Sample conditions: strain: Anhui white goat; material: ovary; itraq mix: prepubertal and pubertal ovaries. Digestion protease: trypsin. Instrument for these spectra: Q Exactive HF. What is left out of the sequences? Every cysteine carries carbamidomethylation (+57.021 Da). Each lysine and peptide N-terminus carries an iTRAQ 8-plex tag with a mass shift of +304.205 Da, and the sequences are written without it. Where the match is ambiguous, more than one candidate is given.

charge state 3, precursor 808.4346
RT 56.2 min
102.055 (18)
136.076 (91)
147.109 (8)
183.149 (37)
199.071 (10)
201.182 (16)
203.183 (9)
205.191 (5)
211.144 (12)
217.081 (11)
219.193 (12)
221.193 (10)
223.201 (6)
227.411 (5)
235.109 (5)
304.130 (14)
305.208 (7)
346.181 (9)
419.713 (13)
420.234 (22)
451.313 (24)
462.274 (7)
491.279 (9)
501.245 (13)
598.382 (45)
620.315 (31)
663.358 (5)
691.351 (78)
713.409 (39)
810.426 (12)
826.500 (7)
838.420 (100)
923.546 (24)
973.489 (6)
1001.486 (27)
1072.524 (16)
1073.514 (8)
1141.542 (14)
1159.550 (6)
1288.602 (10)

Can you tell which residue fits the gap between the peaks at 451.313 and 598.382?
The observed gap, 147.069, agrees with the residue mass of phenylalanine (F), 147.068.

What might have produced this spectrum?
DAEAFYASEVLPIN(+0.98)FK
Confidence: 99%
Other candidates: -

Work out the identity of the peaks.
838.420 [b5], 136.076 [imm. Y], 691.351 [b4], 598.382 [y2], 713.409 [y3], 183.149 [LP-CO internal], 620.315 [b3], 1001.486 [b6], 451.313 [y1], 923.546 [y5], 420.234 [b1], 102.055 [imm. E], 1072.524 [b7], 1141.542 [b8-H2O], 810.426 [a5], 211.144 [LP internal], 217.081 [SE internal], 1288.602 [b9], 199.071 [SE-H2O internal], 491.279 [b2], 826.500 [y4], 305.208 [whole tag], 462.274 [y5²⁺], 973.489 [a6], 1159.550 [b8], 235.109 [YA internal], 663.358 [a4]

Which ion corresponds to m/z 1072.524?
The ion at m/z 1072.524 is b7, corresponding to the first 7 residues (DAEAFYA), charge 1+.

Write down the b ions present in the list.
b1, b2, b3, b4, b5, b6, b7, b8 and b9.

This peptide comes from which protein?
Serpin domain-containing protein (A0A8C2R6N4), residues 221 to 236; number of other genes with the same peptide: 3.